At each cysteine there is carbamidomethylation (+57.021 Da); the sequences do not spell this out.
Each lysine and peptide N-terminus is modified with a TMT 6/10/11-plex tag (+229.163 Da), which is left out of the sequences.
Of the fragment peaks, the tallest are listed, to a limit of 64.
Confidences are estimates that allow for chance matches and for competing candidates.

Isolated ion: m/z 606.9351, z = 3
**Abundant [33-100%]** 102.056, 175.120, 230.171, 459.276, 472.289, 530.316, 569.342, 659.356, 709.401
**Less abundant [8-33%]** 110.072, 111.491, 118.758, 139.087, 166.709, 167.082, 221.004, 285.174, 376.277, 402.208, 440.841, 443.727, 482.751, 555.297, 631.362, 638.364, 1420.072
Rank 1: ASAAEGS[+79.9663]EAS[+79.9663]PPSLR [high]
Modified residues: phosphorylation on S7 and phosphorylation on S10
Mass error: +1.9 ppm
Share of listed intensity explained: 76%
Bonds covered: 6 of 14
Protein match: Kelch repeat and BTB domain-containing protein 11 (Kbtbd11, Q8BNW9)
Residues: 61-75
Measured neutral mass: 1817.783 Da
Assignments: 230.171 is whole tag, 530.316 is b4, 569.342 is y5, 459.276 is b3, 472.289 is y4, 175.120 is y1, 659.356 is b5, 709.401 is y7-H3PO4, 102.056 is immonium E, 285.174 is y5²⁺, 638.364 is y6-H3PO4, 631.362 is a5

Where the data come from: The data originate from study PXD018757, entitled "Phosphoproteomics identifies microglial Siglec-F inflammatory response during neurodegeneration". The sample comes from Mus musculus. Conditions of this sample: method: TMT labelled, phosphopeptide enrichment, LC-MS/MS. The proteins were cleaved with trypsin. Fragmentation used: HCD.